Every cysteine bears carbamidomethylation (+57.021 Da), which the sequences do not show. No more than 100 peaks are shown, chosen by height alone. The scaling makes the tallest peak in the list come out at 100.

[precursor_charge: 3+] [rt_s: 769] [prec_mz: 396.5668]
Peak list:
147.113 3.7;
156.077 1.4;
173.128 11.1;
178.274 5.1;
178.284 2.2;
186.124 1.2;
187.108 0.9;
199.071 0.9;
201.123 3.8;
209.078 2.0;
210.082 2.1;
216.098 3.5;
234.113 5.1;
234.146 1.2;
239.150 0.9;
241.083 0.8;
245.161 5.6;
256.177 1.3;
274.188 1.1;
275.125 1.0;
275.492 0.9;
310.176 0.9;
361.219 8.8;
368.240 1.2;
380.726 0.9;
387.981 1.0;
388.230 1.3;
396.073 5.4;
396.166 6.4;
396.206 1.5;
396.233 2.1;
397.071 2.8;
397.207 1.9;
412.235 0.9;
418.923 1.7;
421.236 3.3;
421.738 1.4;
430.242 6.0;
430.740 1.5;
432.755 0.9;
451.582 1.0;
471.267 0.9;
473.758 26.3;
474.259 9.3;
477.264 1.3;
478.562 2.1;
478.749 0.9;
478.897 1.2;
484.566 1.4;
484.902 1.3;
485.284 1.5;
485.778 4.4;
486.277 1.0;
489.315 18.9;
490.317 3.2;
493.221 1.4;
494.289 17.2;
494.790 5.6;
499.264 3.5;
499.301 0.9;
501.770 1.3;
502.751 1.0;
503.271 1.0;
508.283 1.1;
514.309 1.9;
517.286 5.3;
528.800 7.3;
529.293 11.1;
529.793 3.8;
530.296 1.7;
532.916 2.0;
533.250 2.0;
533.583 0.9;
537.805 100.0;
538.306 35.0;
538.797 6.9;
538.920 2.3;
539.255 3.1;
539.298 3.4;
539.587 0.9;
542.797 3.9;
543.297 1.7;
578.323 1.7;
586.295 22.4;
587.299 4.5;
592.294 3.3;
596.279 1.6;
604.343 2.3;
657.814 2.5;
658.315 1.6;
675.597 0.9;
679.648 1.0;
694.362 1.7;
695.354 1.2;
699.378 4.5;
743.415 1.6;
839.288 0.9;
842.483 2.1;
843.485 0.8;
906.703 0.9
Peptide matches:
- LSQVRDVRSK	firm, 99%
PTMs: none
Explained intensity: 56%
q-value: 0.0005
Observed mass: 1186.679 Da
Order not fixed by the main ion series: Q3-V4, V7-R8
Explained peaks: y1 (147.113) | a2 (173.128) | b2 (201.123) | int SQ (216.098) | y2 (234.146) | y4^2+ (245.161) | int VR (256.177) | y6^2+ (380.726) | int SQVR (471.267) | y8-H2O^2+ (485.284) | y8-NH3^2+ (485.778) | y8-NH3^2+ iso1 (486.277) | y4 (489.315) | y4 iso1 (490.317) | y8^2+ (494.289) | y8^2+ iso1 (494.790) | int QVRD (499.264) | y9-H2O^2+ (528.800) | y9-NH3^2+ (529.293) | y9-NH3^2+ iso1 (529.793) | y9-NH3^2+ iso2 (530.296) | y9^2+ (537.805) | y9^2+ iso1 (538.306) | y5 (604.343) | b6 (699.378) | y6-NH3 (743.415) | y7-NH3 (842.483) | y7-NH3 iso1 (843.485)

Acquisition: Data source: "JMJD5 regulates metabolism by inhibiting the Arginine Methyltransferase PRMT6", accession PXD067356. Species in the dataset: Homo sapiens and Mus musculus. The sample: genotype: JMJD5 catalytically dead mutant. Proteins were digested with trypsin. Fragmentation: HCD; instrument: Orbitrap Fusion Lumos.